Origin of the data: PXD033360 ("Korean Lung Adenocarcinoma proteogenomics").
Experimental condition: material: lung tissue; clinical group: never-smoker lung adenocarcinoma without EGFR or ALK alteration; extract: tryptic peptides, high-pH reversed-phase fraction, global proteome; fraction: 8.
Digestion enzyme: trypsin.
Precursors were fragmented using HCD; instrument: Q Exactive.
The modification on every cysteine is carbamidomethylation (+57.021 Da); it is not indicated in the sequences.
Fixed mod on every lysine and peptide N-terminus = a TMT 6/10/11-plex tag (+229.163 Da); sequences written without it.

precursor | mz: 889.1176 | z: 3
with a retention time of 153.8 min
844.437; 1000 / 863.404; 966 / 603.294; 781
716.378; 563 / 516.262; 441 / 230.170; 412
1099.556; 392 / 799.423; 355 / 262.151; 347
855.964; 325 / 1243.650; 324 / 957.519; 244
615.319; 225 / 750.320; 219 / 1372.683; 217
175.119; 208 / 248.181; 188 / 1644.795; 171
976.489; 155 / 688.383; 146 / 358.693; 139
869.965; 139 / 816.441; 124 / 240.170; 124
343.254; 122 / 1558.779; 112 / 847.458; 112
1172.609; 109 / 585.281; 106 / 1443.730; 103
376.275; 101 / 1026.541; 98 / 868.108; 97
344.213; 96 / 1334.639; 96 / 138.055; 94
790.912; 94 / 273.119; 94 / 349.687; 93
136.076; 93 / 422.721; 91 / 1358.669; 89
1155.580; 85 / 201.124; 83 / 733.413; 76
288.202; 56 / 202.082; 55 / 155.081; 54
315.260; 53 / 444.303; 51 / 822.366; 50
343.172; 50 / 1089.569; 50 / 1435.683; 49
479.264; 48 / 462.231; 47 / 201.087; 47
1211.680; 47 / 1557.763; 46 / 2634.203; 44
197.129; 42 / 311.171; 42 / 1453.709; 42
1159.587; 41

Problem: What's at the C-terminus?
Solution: It is arginine (R).

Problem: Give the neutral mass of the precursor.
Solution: Mass (neutral) 2664.331 Da, computed as (m/z − 1.00728) × 3.

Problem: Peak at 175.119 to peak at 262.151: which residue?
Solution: gap=87.032; residue=serine (S); residue mass=87.032

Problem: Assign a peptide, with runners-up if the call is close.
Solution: NGDSLQLSNAEAM[Oxidation]LILCQAESR
Confidence in the match: 0.90

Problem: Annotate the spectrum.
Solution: b6 (844.437); y7 (863.404); b4 (603.294); b5 (716.378); b3 (516.262); cleaved tag (230.170); y2 (262.151); y11-CH4SO (1243.650); b7 (957.519); y6 (750.320); y12-CH4SO (1372.683); y1 (175.119); y15-CH4SO (1644.795); y8 (976.489); a5 (688.383); a6 (816.441); y10-CH4SO (1172.609); b4-H2O (585.281); y13-CH4SO (1443.730); b8-H2O (1026.541); b1 (344.213); internal SNA (273.119); b11 (1358.669); internal SL (201.124); internal SN (202.082); y9 (1089.569); y4 (462.231); internal AE (201.087); y14-CH4SO (1557.763)

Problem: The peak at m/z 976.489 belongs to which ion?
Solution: m/z: 976.489 | Ion: y8 | Description: the last 8 residues (ILCQAESR), charge 1+